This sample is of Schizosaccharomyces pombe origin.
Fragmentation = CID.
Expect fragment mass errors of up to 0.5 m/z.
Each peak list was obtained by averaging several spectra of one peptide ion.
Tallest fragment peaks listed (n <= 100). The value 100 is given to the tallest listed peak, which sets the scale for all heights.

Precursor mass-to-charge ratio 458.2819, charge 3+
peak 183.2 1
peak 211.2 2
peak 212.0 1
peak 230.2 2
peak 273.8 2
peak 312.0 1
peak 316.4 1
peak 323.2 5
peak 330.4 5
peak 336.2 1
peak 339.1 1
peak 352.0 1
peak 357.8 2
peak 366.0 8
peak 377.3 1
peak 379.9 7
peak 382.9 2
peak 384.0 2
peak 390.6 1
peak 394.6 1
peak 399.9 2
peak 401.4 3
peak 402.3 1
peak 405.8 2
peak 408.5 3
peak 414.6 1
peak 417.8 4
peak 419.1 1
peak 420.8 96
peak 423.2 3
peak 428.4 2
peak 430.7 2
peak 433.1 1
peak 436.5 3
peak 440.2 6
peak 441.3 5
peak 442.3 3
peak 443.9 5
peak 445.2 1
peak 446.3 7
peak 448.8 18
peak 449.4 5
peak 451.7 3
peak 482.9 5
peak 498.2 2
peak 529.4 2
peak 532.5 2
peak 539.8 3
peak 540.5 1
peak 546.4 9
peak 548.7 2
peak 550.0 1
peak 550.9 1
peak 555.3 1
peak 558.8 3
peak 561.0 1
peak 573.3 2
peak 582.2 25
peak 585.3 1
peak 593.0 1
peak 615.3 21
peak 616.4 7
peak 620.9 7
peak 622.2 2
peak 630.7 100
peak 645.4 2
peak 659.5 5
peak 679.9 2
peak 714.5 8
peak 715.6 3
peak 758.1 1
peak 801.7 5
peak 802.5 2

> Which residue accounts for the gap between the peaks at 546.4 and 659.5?
Here the gap is 113.1, a match for leucine or isoleucine (L/I) with its residue mass of 113.1.

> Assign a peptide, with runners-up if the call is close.
IPVVHIVGVPNTK, 0.99

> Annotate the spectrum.
615.3,y6
714.5,y7
357.8,y7 2+
482.9,y9 2+
582.2,y11 2+
630.7,y12 2+
420.8,y12 3+
211.2,b2
546.4,b5
659.5,b6
330.4,b6 2+
379.9,b7 2+
408.5,b8 2+
448.8,b9-H2O 2+
616.4,y6 isotope
715.6,y7 isotope

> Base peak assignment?
Peak at m/z 630.7, assigned y12 2+: the last 12 residues (PVVHIVGVPNTK), charge 2+.